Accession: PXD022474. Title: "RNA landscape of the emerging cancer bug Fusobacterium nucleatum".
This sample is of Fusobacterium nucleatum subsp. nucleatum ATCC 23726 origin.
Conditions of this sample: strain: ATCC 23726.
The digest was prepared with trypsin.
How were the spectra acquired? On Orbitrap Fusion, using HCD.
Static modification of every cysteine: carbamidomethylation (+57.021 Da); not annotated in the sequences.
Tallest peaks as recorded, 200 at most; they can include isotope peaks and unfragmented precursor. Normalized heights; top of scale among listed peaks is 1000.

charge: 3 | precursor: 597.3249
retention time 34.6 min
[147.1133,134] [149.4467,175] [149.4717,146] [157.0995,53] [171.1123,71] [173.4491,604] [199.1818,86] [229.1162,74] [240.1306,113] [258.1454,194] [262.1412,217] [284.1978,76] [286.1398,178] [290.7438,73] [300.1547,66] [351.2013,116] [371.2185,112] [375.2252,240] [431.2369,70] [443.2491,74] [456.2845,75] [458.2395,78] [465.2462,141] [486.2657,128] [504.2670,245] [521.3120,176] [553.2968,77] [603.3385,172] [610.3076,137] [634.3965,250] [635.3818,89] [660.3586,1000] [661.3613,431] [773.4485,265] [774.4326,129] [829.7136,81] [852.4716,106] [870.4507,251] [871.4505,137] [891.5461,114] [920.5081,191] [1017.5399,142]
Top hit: EKALEGLEFLGVELDK, 99%
PTMs: none
Mass error: +1.1 ppm
Explained intensity: 59%
Bonds covered: 10 of 15
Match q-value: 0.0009
From protein: Acetate kinase (ackA, Q8RED7)
Position in protein: 341-356
Measured neutral mass: 1788.953 Da
Residues whose order the peaks leave open: E1-K2, A3-L7
Matched peaks: 147.1133 y1, 262.1412 y2, 375.2252 y3, 504.2670 y4, 603.3385 y5, 660.3586 y6, 773.4485 y7, 920.5081 y8, 258.1454 b2, 371.2185 b7^2+, 870.4507 b8, 1017.5399 b9, 240.1306 b2-18, 553.2968 b5-18, 157.0995 int GV, 171.1123 int GL, 286.1398 int GVE, 300.1547 int LEG, 661.3613 y6 iso1, 871.4505 b8 iso1